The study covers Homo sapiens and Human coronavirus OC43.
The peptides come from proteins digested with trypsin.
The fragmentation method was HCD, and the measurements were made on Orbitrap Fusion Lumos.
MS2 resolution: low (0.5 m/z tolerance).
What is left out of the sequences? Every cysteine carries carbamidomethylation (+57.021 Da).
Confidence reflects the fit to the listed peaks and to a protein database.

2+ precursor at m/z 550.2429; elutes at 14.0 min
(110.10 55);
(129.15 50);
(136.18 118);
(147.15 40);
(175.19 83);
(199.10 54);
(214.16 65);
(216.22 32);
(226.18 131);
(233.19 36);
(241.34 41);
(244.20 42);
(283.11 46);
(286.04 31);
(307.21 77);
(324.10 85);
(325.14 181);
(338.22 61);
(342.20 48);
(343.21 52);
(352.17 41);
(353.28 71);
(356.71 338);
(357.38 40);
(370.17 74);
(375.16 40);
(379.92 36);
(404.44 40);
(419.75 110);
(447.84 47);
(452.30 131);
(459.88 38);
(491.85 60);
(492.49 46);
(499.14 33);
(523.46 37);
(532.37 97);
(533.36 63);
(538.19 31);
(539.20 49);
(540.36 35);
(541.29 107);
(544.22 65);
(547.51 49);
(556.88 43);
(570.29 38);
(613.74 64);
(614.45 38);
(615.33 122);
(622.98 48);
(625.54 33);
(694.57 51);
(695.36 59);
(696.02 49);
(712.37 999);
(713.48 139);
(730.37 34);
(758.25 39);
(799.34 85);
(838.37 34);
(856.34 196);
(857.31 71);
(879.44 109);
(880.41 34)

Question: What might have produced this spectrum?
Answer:
1. ENGSPYNYR (prob. 99%)

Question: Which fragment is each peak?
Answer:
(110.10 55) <none>;
(129.15 50) <none>;
(136.18 118) <Y immonium>;
(147.15 40) <none>;
(175.19 83) <y1>;
(199.10 54) <none>;
(214.16 65) <none>;
(216.22 32) <a2>;
(226.18 131) <b2-H2O>;
(233.19 36) <none>;
(241.34 41) <none>;
(244.20 42) <b2>;
(283.11 46) <b3-H2O>;
(286.04 31) <none>;
(307.21 77) <none>;
(324.10 85) <none>;
(325.14 181) <none>;
(338.22 61) <y2>;
(342.20 48) <none>;
(343.21 52) <none>;
(352.17 41) <none>;
(353.28 71) <none>;
(356.71 338) <y5 2+>;
(357.38 40) <none>;
(370.17 74) <b4-H2O>;
(375.16 40) <none>;
(379.92 36) <none>;
(404.44 40) <none>;
(419.75 110) <y7-H2O 2+>;
(447.84 47) <none>;
(452.30 131) <y3>;
(459.88 38) <none>;
(491.85 60) <none>;
(492.49 46) <none>;
(499.14 33) <none>;
(523.46 37) <none>;
(532.37 97) <none>;
(533.36 63) <none>;
(538.19 31) <none>;
(539.20 49) <none>;
(540.36 35) <none>;
(541.29 107) <precursor-H2O 2+>;
(544.22 65) <none>;
(547.51 49) <none>;
(556.88 43) <none>;
(570.29 38) <none>;
(613.74 64) <none>;
(614.45 38) <none>;
(615.33 122) <y4>;
(622.98 48) <none>;
(625.54 33) <none>;
(694.57 51) <none>;
(695.36 59) <y5-NH3>;
(696.02 49) <none>;
(712.37 999) <y5>;
(713.48 139) <y5 iso1>;
(730.37 34) <none>;
(758.25 39) <none>;
(799.34 85) <y6>;
(838.37 34) <y7-H2O>;
(856.34 196) <y7>;
(857.31 71) <y7 iso1>;
(879.44 109) <none>;
(880.41 34) <none>

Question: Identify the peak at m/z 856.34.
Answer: m/z 856.34, ion y7, the last 7 residues (GSPYNYR), charge 1+.

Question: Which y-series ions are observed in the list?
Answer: y1, y2, y3, y4, y5, y6 and y7.

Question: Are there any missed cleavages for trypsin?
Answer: No missed sites.

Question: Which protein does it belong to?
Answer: Signal-induced proliferation-associated 1-like protein 1 (SIPA1L1, O43166, Homo sapiens), residues 528 to 536.